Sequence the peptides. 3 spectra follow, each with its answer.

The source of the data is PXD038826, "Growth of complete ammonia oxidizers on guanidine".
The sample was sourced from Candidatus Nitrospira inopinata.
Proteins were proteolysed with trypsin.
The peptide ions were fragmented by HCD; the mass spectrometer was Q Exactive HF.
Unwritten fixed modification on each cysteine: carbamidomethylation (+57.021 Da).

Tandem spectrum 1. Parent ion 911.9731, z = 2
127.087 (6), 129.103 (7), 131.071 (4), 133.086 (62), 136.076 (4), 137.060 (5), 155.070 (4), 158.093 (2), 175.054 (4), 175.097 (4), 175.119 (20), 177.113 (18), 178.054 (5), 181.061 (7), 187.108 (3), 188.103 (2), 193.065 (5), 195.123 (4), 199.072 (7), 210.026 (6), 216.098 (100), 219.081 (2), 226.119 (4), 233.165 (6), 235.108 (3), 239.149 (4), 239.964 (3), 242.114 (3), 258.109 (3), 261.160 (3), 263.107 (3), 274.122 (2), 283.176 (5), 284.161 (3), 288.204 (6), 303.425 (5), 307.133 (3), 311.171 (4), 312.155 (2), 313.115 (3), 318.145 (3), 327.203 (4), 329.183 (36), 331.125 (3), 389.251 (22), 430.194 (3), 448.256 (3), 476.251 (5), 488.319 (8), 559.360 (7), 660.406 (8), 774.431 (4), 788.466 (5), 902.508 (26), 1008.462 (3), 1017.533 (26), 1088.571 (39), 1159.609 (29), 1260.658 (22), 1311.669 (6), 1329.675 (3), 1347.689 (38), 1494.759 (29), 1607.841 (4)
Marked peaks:
175.119,y1 +R
288.204,y2 +I
389.251,y3 +T
488.319,y4 +V
559.360,y5 +A
660.406,y6 +T
788.466,y7 +Q
902.508,y8 +N
1017.533,y9 +D
1088.571,y10 +A
1159.609,y11 +A
1260.658,y12 +T
1347.689,y13 +S
1494.759,y14 +F
1607.841,y15 +I
216.098,b2 +SQ
329.183,b3 +I
476.251,b4 +F
158.093,y1-NH3
1329.675,y13-H2O
199.072,b2-NH3
311.171,b3-H2O
312.155,b3-NH3
188.103,a2
448.256,a4
233.165,IF-CO internal
235.108,FS internal
258.109,AAD internal
261.160,IF internal
Best match: SQIFSTAADNQTAVTIR
Chance of being right: 0.99
Alternatives: none
Chemical formula: C77H127N23O28 | Taxon: Candidatus Nitrospira

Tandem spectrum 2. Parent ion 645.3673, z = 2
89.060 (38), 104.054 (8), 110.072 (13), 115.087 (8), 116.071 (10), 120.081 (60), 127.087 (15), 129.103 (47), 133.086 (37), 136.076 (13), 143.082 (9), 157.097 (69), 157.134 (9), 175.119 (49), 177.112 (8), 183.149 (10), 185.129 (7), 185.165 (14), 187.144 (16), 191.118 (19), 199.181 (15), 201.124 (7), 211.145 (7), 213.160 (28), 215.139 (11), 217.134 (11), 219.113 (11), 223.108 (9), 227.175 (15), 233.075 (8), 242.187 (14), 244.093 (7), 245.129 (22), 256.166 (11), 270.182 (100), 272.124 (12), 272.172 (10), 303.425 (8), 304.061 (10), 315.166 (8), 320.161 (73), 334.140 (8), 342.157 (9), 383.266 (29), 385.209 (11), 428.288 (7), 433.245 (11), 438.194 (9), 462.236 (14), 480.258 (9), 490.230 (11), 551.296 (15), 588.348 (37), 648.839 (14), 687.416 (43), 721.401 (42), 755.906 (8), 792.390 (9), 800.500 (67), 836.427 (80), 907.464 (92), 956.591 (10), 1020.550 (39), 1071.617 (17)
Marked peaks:
175.119,y1 +R
588.348,y6
687.416,y7 +V
800.500,y8 +I
956.591,y10 +GV
1071.617,y11 +D
219.113,b2 +FA
334.140,b3 +D
490.230,b5 +GV
191.118,a2
462.236,a5
244.093,ADG internal
270.182,GVI internal
272.124,DGV internal
315.166,VGSA internal
385.209,DGVI internal
120.081,F immonium
Best match: FADGVIVGSAVVR
Chance of being right: 0.99
Alternatives: none
Chemical formula: C58H96N16O17 | Taxon: Candidatus Nitrospira

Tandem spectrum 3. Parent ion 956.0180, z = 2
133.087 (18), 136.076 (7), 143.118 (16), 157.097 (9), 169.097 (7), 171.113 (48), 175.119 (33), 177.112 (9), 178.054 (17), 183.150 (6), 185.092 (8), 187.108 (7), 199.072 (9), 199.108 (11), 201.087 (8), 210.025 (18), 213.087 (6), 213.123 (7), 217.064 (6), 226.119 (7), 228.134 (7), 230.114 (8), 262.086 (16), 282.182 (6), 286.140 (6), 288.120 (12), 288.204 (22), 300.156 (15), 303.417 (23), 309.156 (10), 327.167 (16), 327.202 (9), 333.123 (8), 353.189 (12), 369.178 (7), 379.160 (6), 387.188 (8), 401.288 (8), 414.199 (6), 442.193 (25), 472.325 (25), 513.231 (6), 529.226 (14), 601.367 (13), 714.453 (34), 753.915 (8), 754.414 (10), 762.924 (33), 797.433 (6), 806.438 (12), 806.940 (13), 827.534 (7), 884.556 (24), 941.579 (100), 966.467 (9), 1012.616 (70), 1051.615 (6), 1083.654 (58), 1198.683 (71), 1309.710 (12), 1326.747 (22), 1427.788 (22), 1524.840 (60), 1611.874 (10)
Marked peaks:
175.119,y1 +R
288.204,y2 +L
401.288,y3 +I
472.325,y4 +A
601.367,y5 +E
714.453,y6 +L
827.534,y7 +I
884.556,y8 +G
941.579,y9 +G
1012.616,y10 +A
1083.654,y11 +A
1198.683,y12 +D
1326.747,y13 +Q
1427.788,y14 +T
1524.840,y15 +P
762.924,y15^2+
1611.874,y16 +S
806.438,y16^2+
171.113,b2 +VA
300.156,b3 +E
387.188,b4 +S
1309.710,y13-NH3
753.915,y15-H2O^2+
754.414,y15-NH3^2+
797.433,y16-H2O^2+
369.178,b4-H2O
143.118,a2
157.097,SP-CO internal
185.092,SP internal
199.108,PT internal
201.087,AE internal
228.134,GGI internal
230.114,TQ internal
286.140,SPT internal
288.120,AES internal
309.156,PTQ-H2O internal
327.167,PTQ internal
414.199,SPTQ internal
442.193,PTQD internal
513.231,PTQDA internal
806.940,y16^2+ M+1
Best match: VAESPTQDAAGGILEAILR
Chance of being right: 0.99
Alternatives: none
Chemical formula: C82H139N23O29 | Taxon: Candidatus Nitrospira